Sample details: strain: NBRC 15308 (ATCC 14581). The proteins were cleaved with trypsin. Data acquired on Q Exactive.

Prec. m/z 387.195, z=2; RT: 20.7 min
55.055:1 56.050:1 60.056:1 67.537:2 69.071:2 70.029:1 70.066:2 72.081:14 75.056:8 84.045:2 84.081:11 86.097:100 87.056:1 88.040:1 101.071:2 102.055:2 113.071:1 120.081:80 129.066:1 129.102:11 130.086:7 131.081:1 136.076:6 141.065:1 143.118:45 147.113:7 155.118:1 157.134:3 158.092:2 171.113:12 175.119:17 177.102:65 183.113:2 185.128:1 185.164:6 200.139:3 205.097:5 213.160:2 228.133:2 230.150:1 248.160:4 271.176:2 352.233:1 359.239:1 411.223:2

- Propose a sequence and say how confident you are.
  GFSAYTK (fairly confident, 95%)

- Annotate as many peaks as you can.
  - 84.081: immonium K-17
- 120.081: immonium F
- 129.102: y1-18
- 130.086: y1-17
- 136.076: immonium Y
- 147.113: y1
- 177.102: a2
- 205.097: b2
- 230.150: y2-18
- 248.160: y2
- 411.223: y3

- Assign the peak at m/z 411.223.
  m/z 411.223 is y3: the last 3 residues (YTK), charge 1+.

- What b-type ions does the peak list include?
  b2.

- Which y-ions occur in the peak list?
  y1, y2 and y3.

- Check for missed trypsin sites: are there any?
  It has none.